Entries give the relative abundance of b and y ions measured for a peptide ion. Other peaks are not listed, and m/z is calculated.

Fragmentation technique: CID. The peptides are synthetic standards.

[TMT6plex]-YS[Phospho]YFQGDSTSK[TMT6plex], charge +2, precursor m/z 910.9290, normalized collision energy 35
376.276	140	y1+
393.234	120	b1+
463.308	150	y2+
560.232	80	b2+
564.355	90	y3+
651.387	999	y4+
723.295	90	b3+
766.414	80	y5+
823.436	380	y6+
870.364	689	b4+
951.494	130	y7+
998.422	190	b5+
1055.444	50	b6+
1098.563	270	y8+
1170.471	450	b7+
1257.503	10	b8+
1261.626	430	y9+
1358.550	10	b9+
1428.625	30	y10+
1445.582	10	b10+

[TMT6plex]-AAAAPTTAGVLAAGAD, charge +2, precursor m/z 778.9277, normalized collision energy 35
333.140	20	y4+
404.178	20	y5+
443.282	20	b3+
514.319	60	b4+
517.262	30	y6+
673.352	20	y8+
712.419	999	b6+
884.504	30	b8+
941.525	10	b9+
1040.594	60	b10+
1043.537	40	y12+
1114.574	10	y13+
1153.678	40	b11+
1224.715	50	b12+
1256.648	10	y15+

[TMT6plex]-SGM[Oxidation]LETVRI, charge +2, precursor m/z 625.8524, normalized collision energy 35
288.203	30	y2+
317.202	70	b1+
365.727	40	y6++
374.224	30	b2+
387.271	60	y3+
488.319	619	y4+
521.259	100	b3+
560.305	999	b8++
634.343	40	b4+
730.446	100	y6+
763.386	470	b5+
864.433	100	b6+
877.481	20	y7+
934.503	80	y8+
963.502	150	b7+

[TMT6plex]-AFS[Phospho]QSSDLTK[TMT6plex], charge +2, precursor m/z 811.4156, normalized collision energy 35
301.207	130	b1+
376.276	310	y1+
448.276	220	b2+
477.323	180	y2+
587.781	20	y8++
590.407	999	y3+
615.274	30	b3+
661.316	20	y9++
705.434	180	y4+
743.333	50	b4+
792.466	170	y5+
830.365	50	b5+
879.498	340	y6+
917.397	30	b6+
1007.557	400	y7+
1032.424	500	b7+
1145.508	110	b8+
1174.555	120	y8+
1246.555	40	b9+
1321.624	70	y9+

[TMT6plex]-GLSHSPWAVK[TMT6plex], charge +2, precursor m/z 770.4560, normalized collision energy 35
287.192	80	b1+
376.276	400	y1+
400.276	160	b2+
475.344	220	y2+
487.308	200	b3+
497.769	20	b7++
533.288	20	b8++
546.381	190	y3+
570.822	40	y8++
582.822	10	b9++
624.367	300	b4+
711.399	619	b5+
732.461	80	y4+
808.451	10	b6+
829.513	999	y5+
916.545	420	y6+
994.531	100	b7+
1053.604	170	y7+
1065.568	180	b8+
1140.636	150	y8+
1164.636	260	b9+
1253.720	30	y9+

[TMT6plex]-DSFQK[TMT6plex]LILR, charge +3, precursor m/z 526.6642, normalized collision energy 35
175.119	200	y1+
288.203	40	y2+
345.197	230	b1+
401.287	30	y3+
432.229	70	b2+
436.318	30	y5++
500.347	40	y6++
514.371	50	y4+
532.811	420	b5++
573.882	50	y7++
579.298	90	b3+
589.353	889	b6++
617.398	519	y8++
645.895	999	b7++
702.437	699	b8++
707.356	50	b4+
871.629	10	y5+